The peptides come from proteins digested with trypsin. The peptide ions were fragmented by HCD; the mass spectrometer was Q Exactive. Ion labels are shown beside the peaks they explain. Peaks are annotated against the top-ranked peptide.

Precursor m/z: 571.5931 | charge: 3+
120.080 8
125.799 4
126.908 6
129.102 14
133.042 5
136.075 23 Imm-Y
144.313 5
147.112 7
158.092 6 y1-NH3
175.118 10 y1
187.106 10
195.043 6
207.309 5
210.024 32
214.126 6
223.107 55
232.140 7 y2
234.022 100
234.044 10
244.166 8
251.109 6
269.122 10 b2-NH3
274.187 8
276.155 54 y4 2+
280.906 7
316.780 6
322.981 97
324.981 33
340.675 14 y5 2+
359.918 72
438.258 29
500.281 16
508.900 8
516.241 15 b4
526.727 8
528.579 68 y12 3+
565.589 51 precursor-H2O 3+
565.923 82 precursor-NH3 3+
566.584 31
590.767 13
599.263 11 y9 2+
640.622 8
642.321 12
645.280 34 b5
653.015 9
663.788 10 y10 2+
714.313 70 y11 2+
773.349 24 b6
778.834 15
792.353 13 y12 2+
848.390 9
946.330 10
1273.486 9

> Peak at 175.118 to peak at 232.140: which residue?
Difference 57.022, in line with glycine (G) (residue mass 57.021).

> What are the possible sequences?
ERTEEQMEEYRGR
P(correct): 99%
Next best: none